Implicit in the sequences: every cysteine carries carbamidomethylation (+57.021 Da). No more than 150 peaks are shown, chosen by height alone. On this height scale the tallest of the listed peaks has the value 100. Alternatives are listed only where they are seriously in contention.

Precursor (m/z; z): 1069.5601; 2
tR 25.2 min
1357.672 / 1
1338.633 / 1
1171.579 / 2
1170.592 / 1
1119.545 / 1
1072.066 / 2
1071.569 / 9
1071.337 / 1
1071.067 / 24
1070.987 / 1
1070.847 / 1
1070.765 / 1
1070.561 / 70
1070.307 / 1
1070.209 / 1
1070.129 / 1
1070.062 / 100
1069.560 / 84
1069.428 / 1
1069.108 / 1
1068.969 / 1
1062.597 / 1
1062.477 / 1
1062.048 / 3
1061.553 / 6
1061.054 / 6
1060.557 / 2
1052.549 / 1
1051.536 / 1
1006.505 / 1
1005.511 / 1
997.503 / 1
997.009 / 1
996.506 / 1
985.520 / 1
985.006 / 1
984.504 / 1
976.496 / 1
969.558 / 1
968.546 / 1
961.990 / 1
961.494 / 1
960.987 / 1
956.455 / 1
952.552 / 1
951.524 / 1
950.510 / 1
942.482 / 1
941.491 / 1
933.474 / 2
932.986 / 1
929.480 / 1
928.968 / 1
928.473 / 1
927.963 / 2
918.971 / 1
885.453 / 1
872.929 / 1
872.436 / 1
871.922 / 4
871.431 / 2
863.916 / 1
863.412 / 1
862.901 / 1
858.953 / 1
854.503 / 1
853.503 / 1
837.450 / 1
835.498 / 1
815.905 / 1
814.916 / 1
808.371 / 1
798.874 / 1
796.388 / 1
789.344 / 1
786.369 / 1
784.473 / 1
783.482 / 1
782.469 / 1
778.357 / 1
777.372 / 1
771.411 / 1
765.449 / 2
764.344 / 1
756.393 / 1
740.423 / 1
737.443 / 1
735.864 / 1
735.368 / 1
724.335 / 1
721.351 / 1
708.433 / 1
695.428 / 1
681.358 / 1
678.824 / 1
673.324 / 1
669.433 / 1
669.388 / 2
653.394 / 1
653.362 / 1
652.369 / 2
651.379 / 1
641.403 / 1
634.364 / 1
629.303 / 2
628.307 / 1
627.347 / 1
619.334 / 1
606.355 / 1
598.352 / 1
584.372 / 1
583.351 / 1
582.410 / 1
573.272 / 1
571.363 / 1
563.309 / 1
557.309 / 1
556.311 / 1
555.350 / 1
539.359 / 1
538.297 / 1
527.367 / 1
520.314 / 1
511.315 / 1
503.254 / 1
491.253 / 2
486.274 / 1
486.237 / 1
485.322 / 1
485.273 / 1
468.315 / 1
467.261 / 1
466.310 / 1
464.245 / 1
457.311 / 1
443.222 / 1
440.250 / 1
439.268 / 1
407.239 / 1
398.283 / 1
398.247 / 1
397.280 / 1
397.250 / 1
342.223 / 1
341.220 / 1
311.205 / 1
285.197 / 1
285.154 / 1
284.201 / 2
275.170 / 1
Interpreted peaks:
mz,ion
275.17,y3
491.25,y5
628.31,y6
756.39,y7
941.49,y9
1170.59,y11
678.82,y13++
735.37,y14++
871.43,y17++
927.96,y18++
984.50,y19++
284.20,b3
397.28,b4
511.32,b5
598.35,b6
669.39,b7
782.47,b8
853.50,b9
968.55,b10
960.99,b19++
996.51,b20++
1051.54,y10-H2O
1338.63,y13-H2O
862.90,y17-NH3++
918.97,y18-H2O++
651.38,b7-H2O
652.37,b7-NH3
765.45,b8-NH3
835.50,b9-H2O
950.51,b10-H2O
951.52,b10-NH3
1052.55,b11-NH3
858.95,b17-H2O++
1060.56,prec-H2O++
1061.05,prec-NH3++
1069.56,prec++
735.86,y14++ isotope
854.50,b9 isotope
985.01,y19++ isotope
997.01,b20++ isotope
997.50,b20++ 2nd isotope
1061.55,prec-NH3++ isotope
1062.05,prec-NH3++ 2nd isotope
1070.06,prec++ isotope
Top hit: GLLINSAIADTQANKHSEGAK (99%)
Mods: none
Elemental formula: C90H152N28O32
Calculated monoisotopic mass: 2137.1127 Da
Bonds covered: 16 of 20
Neutral mass: 2137.106 Da
Order not shown by the fragments: G1-L2, T11-Q12, A13-N14, S17-E18

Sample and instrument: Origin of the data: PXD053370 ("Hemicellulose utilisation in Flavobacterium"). Organism of origin: Flavobacterium sp. F52. Sample details: strain: DSM2064 (UW101); material: whole cells; medium: minimal A medium with glucose. The proteins were cleaved with trypsin. Instrument for these spectra: Orbitrap Fusion.